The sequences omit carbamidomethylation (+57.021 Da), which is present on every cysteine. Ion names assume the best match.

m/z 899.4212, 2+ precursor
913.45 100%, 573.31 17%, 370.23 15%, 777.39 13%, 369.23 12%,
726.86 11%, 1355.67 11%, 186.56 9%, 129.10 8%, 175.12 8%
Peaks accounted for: 175.12 [y1]; 573.31 [y5]; 726.86 [y14^2]; 777.39 [y15^2]; 913.45 [y9]; 1355.67 [y13]
Best hit: EDTPAENKPAGDAAQQR - highly likely
PTMs: none; Chemical formula: C72H116N24O30; Monoisotopic mass: 1796.8289 Da; Cleavages seen: 6 of 16; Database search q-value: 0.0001; Taxon: Myxococcus xanthus

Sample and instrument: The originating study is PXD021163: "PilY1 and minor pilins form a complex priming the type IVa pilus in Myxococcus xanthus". The biological material was derived from Myxococcus xanthus DK 1622. Conditions of this sample: strain: DK1622 derivative. Enzyme: trypsin. The instrument used was Q Exactive.